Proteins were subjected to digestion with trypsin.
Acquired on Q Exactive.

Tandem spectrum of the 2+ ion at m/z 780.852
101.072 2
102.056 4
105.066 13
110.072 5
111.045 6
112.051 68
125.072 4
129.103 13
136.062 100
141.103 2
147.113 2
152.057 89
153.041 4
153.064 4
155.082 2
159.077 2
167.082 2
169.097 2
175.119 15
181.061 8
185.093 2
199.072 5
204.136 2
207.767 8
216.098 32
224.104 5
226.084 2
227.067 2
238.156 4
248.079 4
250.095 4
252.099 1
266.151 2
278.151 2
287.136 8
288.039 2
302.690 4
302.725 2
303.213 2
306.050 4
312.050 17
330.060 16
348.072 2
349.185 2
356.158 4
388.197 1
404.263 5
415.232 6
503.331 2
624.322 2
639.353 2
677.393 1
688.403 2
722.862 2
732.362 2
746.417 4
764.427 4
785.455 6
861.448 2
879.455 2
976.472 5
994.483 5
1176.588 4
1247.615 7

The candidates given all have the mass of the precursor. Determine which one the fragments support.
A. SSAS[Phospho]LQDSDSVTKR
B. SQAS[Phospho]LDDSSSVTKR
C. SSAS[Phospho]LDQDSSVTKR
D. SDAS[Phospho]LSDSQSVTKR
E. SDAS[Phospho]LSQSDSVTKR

B; SQAS[Phospho]LDDSSSVTKR. How many b and y ions does each candidate match? 4 for A, 10 for B, 5 for C, 4 for D and 4 for E.

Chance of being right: 99%
What each peak is: b2 at 216.098, y1 at 175.119, b3 at 287.136, y12-H3PO4 at 1247.615, y3 at 404.263, b2-NH3 at 199.072, y9 at 994.483, y9-H2O at 976.472, y7 at 764.427, b4-H3PO4 at 356.158, y7-H2O at 746.417, y11-H3PO4 at 1176.588, y8-H2O at 861.448, y12-H3PO4^2 at 624.322, y2 at 303.213, y8 at 879.455, y4 at 503.331, immonium Q at 101.072, y6 at 677.393